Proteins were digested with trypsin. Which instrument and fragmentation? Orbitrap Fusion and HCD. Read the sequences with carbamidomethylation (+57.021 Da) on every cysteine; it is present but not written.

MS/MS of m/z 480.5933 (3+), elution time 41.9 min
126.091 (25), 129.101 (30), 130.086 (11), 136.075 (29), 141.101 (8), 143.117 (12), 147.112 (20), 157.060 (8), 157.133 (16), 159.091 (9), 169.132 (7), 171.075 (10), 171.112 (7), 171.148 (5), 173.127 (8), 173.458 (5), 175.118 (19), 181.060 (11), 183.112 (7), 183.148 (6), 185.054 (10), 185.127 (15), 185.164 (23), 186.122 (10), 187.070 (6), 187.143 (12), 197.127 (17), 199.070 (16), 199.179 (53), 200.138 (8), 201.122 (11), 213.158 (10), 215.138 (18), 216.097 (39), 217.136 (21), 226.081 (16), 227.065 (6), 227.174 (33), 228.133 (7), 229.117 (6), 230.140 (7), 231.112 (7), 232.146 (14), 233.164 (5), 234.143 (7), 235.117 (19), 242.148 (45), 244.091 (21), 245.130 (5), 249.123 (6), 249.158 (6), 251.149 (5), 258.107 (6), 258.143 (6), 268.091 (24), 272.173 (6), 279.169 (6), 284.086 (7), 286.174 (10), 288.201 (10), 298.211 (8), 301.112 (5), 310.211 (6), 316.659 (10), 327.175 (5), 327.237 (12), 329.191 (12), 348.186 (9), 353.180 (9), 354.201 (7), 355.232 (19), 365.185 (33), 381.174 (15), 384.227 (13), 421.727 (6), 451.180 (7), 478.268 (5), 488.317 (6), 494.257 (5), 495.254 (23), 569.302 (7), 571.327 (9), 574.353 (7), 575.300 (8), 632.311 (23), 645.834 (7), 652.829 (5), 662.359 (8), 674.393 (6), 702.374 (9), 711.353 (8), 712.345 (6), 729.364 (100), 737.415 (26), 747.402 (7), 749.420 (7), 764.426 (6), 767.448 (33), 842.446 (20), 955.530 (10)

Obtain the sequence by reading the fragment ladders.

A neutral mass of 1438.758 Da follows from the precursor at m/z 480.5933 with charge 3+.

Reading from the C-terminal end, the y series starts at water plus a proton (19.018):
y1 147.112: +128.094 = K
y2 234.143: +87.031 = S
y3 348.186: +114.043 = N
y4 495.254: +147.068 = F
y5 632.311: +137.057 = H
y6 729.364: +97.053 = P
y7 842.446: +113.082 = L/I
y8 955.530: +113.084 = L/I
Taking the last y ion from MH+ leaves 484.24 = a stretch of undetermined residues

b series read N-terminus first; origin at a proton (1.007):
b2 244.091: +243.084 = a gap consistent with D + Q, or E + N, or G + W
b3 301.112: +57.021 = G

The complement of y 955.530 lies 184.13 from b 301.112: a gap consistent with A + L/I

These singly charged ions give only part of the sequence: [gap 243.084]G[gap 184.13]LLPHFNSK. Read L as L or I.

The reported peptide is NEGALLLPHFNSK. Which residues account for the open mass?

The gap of 243.084 is NE, calculated 243.086.
The gap of 184.13 is AL, calculated 184.121.
Calculated mass 1438.757 Da; observed 1438.758 Da.

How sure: 0.99
Peak assignments: 129.101: y1-H2O, 130.086: y1-NH3, 147.112: y1, 216.097: a2, 226.081: b2-H2O, 227.065: b2-NH3, 234.143: y2, 242.148: internal-GAL, 244.091: b2, 258.107: internal-EGA, 284.086: b3-NH3, 298.211: internal-ALL, 301.112: b3, 316.659: y5++, 348.186: y3, 355.232: internal-GALL, 365.185: y6++, 421.727: y7++, 478.268: y8++, 495.254: y4, 632.311: y5, 711.353: y6-H2O, 729.364: y6, 842.446: y7, 955.530: y8